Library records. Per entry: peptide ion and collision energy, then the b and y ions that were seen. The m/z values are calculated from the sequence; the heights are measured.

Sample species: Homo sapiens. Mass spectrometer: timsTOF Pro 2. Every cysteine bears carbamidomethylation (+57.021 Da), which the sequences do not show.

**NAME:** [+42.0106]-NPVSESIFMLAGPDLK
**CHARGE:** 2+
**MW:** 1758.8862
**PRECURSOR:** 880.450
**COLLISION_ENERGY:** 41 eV
     peak_mz           RA          ion
======================================
     353.182        55.42           b3
     375.224        44.56           y3
     472.277       100.00           y4
    1288.624        52.20          b12
    1407.719        28.27          y13
    1613.788        23.91          b15

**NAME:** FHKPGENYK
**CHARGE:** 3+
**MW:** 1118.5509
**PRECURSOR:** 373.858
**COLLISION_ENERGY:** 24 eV
     peak_mz           RA          ion
======================================
     285.135        52.88           b2
     310.176        55.71           y2
     413.230        47.14           b3
     510.282        30.00           b4
     610.283        41.43           y5
     707.336       100.00           y6

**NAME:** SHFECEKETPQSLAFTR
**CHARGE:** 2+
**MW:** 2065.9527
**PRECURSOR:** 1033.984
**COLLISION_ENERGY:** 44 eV
     peak_mz           RA          ion
======================================
     372.167        49.19           b3
     494.272        23.80           y4
     501.209        98.39           b4
     918.377        34.91           b7
     919.500        98.39           y8
    1020.547       100.00           y9
    1148.468        17.46           b9

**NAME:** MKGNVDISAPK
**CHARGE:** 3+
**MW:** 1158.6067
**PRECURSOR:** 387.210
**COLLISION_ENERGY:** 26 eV
     peak_mz           RA          ion
======================================
     244.166        23.91           y2
     315.203        54.35           y3
     317.164        86.96           b3
     402.235        65.23           y4
     431.207        23.91           b4
     515.319       100.00           y5
     630.346        23.91           y6
     645.302        28.27           b6

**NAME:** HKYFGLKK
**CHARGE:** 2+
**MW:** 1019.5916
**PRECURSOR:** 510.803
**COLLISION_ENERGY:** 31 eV
     peak_mz           RA          ion
======================================
     275.208        63.43           y2
     388.292       100.00           y3
     429.224        51.61           b3
     633.314        36.55           b5
     755.445        65.58           y6
     883.540        25.81           y7

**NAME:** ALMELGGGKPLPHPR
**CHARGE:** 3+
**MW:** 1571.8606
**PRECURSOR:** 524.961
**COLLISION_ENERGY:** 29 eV
     peak_mz           RA          ion
======================================
     272.172        44.75           y2
     316.169        19.18           b3
     409.231        16.89           y3
     451.272        22.83       y8(2+)
     479.783        26.03       y9(2+)
     506.283       100.00           y4
     508.293        34.69      y10(2+)
     534.299         5.02      b11(2+)
     564.835        53.42      y11(2+)
     619.367        20.09           y5
     629.357        27.86      y12(2+)
     694.877        27.86      y13(2+)
     716.420        66.21           y6
     751.419        10.05      y14(2+)
     901.537         5.02           y8
    1015.580        27.86          y10
    1128.664        28.32          y11